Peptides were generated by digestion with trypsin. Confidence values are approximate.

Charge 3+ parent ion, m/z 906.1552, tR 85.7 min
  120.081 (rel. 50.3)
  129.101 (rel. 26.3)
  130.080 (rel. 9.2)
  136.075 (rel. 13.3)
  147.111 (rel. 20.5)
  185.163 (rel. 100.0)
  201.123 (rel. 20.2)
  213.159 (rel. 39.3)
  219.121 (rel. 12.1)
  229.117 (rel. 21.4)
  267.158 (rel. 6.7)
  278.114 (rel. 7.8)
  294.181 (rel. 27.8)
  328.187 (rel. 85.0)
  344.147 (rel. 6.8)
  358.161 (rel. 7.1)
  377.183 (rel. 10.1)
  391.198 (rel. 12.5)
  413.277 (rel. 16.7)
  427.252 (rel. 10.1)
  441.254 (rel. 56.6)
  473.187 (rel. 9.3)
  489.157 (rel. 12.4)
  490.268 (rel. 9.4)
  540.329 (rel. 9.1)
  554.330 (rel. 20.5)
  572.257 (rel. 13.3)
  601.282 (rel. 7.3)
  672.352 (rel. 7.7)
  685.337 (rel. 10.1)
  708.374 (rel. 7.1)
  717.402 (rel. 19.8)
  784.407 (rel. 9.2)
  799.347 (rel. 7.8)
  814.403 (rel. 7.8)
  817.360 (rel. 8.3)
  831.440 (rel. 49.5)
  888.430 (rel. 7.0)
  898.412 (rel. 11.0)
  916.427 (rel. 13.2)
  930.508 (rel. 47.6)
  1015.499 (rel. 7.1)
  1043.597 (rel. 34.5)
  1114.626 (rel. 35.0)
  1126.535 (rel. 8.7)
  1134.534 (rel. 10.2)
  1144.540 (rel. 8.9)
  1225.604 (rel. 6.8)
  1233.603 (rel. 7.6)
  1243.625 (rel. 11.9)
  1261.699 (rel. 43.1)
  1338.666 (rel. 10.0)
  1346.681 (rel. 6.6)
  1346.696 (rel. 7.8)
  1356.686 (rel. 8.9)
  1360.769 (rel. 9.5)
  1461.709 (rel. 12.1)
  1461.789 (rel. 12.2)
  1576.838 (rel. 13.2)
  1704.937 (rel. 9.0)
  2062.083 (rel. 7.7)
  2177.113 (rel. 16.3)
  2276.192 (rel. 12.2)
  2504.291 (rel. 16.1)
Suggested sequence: IVDLVDELDKDTVFALVNYIFFK (0.99)
Modified residues: none; Formula: C130H198N26O37; Theoretical neutral mass: 2715.4411 Da; Error: +1.0 ppm; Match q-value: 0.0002; Measured neutral mass: 2715.444 Da
Fragment matches:
120.081	immonium F
129.101	y1-H2O
136.075	immonium Y
147.111	y1
185.163	a2
201.123	int. TV
213.159	b2
229.117	int. DL
278.114	int. NY
294.181	y2
328.187	b3
344.147	int. VDE
358.161	int. DEL
377.183	int. VNY
391.198	int. NYI
427.252	int. VDLV
441.254	y3
473.187	int. DELD
490.268	int. LVNY
540.329	b5
554.330	y4
717.402	y5
784.407	b7
814.403	y6-NH3
831.440	y6
930.508	y7
1043.597	y8
1114.626	y9
1243.625	y21-H2O++
1261.699	y10
1338.666	b12-H2O
1356.686	b12
1360.769	y11
1576.838	y13
1704.937	y14
2062.083	y17
2177.113	y18
2276.192	b20
2504.291	y21